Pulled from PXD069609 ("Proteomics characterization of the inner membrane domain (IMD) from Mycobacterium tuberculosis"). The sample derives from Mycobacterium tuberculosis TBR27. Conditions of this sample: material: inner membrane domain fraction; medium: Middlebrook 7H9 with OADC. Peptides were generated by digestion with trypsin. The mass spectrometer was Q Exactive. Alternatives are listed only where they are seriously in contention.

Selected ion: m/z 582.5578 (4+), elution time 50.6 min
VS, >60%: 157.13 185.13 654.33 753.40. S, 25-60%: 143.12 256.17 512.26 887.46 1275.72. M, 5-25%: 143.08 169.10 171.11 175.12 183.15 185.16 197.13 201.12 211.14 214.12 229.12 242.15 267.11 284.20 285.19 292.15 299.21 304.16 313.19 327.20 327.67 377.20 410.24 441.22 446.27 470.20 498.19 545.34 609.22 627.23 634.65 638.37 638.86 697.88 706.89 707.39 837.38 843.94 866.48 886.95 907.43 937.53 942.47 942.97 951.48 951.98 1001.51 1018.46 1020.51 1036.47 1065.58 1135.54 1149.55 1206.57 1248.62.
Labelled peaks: 143.08 -> internal AA, 143.12 -> internal AV-CO, 157.13 -> a(2), 171.11 -> internal AV, 175.12 -> y(1), 183.15 -> internal PI-CO, 185.13 -> b(2), 201.12 -> internal VE-CO, 211.14 -> internal PI, 214.12 -> internal AAA, 229.12 -> internal VE, 242.15 -> internal AAV, 256.17 -> b(3), 267.11 -> internal EH, 284.20 -> internal AIV, 292.15 -> y(5)++, 299.21 -> a(4), 304.16 -> y(2), 313.19 -> internal AAAV, 327.20 -> b(4), 327.67 -> y(6)++, 377.20 -> y(7)++, 410.24 -> internal PIGAA, 441.22 -> y(3), 512.26 -> y(4), 634.65 -> y(19)+++, 638.37 -> y(13)++, 638.86 -> y(13)++ 13C, 654.33 -> y(6), 697.88 -> y(14)-H2O++, 706.89 -> y(14)++, 707.39 -> y(14)++ 13C, 753.40 -> y(7), 866.48 -> y(8), 886.95 -> y(18)++, 887.46 -> y(18)++ 13C, 937.53 -> y(9), 942.47 -> y(19)-H2O++, 942.97 -> y(19)-NH3++, 951.48 -> y(19)++, 951.98 -> y(19)++ 13C, 1065.58 -> y(11), 1149.55 -> b(12), 1275.72 -> y(13)
Assignment: LAAAVESGSEHPIGAAIVAAAHER, 0.99
Modifications: none
Backbone bonds with an ion: 18 of 23
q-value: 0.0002
Protein match: Probable copper-exporting P-type ATPase V (ctpV, P9WPS3)
Location: 489-512
Residues whose order the peaks leave open: L1-A2, S7-E10, G14-A15